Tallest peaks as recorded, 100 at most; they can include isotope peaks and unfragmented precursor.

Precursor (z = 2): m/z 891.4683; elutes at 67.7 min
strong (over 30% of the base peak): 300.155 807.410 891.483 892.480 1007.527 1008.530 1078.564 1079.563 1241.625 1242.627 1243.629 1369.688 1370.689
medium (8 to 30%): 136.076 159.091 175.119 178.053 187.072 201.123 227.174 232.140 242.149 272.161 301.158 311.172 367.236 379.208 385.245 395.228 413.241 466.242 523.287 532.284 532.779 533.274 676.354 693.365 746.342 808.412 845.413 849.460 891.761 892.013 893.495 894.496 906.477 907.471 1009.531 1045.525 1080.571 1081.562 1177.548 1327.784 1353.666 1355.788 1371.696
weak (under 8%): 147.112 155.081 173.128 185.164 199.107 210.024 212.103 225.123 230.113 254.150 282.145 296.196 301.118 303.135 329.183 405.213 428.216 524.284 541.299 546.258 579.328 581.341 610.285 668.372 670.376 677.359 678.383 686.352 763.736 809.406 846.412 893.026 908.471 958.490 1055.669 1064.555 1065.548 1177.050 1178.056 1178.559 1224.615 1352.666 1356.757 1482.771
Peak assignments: {"175.119": "y1", "232.140": "y2", "379.208": "y3", "466.242": "y4", "579.328": "y5", "693.365": "y6", "807.410": "y7", "906.477": "y8", "1007.527": "y9", "1078.564": "y10", "1241.625": "y11", "1369.688": "y12", "1482.771": "y13", "187.072": "b2", "300.155": "b3", "413.241": "b4", "541.299": "b5", "1224.615": "y11-NH3", "1352.666": "y12-NH3", "282.145": "b3-H2O", "395.228": "b4-H2O", "523.287": "b5-H2O", "686.352": "b6-H2O", "958.490": "b9-NH3", "272.161": "a3", "385.245": "a4", "173.128": "internal TV-CO", "201.123": "internal TV", "227.174": "internal IL", "242.149": "internal LQ", "405.213": "internal LQY", "136.076": "immonium Y", "301.158": "b3 iso1", "808.412": "y7 iso1", "1008.530": "y9 iso1", "1009.531": "y9 iso2", "1079.563": "y10 iso1", "1080.571": "y10 iso2", "1242.627": "y11 iso1", "1243.629": "y11 iso2", "1370.689": "y12 iso1", "1371.696": "y12 iso2"}
Hits:
- EGILQYATVNNLSFGR [0.90]
Modified residues: none
Calculated monoisotopic mass: 1780.9108 Da
Precursor error: +6.3 ppm
Explained intensity: 65%
Protein's organism: Synechocystis sp.
Precursor neutral mass: 1780.922 Da
Order not shown by the fragments: E1-G2

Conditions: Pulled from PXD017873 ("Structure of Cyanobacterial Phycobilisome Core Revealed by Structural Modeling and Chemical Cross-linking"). The sample is from Synechocystis sp. PCC 6803 substr. GT-S. Conditions of this sample: treatment: BS3 chemical cross-linking. Digestion was done with trypsin. Tandem mass spectra were obtained on Q Exactive HF.